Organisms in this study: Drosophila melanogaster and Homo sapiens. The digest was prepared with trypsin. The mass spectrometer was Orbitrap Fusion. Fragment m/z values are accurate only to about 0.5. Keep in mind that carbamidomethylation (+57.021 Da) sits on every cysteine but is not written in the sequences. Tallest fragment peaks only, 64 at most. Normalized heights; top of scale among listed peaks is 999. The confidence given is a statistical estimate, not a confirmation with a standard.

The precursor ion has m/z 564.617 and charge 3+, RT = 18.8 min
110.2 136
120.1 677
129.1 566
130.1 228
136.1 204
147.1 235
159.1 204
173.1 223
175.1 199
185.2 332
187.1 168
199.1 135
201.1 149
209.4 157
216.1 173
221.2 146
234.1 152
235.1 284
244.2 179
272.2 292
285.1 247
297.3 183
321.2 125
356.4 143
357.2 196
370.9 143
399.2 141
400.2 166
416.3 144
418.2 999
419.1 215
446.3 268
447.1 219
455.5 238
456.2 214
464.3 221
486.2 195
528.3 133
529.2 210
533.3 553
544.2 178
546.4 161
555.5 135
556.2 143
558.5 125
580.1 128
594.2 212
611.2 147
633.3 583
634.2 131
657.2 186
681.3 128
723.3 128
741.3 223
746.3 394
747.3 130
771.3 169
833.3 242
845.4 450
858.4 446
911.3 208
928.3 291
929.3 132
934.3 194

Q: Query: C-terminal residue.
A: Lysine [K].

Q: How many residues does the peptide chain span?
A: Its length is 15 residues.

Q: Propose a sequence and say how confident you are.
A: QTPHFFTSLSQPSSK
Match confidence: secure

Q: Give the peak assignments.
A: 120.1 Imm-F, 129.1 y1-H2O, 147.1 y1, 216.1 y2-H2O, 234.1 y2, 321.2 y3, 400.2 y4-H2O, 418.2 y4, 419.1 y4 isotope, 528.3 y5-H2O, 529.2 y5-NH3, 546.4 y5, 594.2 b5-NH3, 611.2 b5, 633.3 y6, 634.2 y6 isotope, 741.3 b6-NH3, 746.3 y7, 747.3 y7 isotope, 833.3 y8, 928.3 b8-H2O, 929.3 b8-H2O isotope, 934.3 y9

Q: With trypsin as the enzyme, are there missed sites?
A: Count: 0.

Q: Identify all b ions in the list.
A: b5.

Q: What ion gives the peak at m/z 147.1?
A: The peak at m/z 147.1 comes from y1, that is, the last residue (K), charge 1+.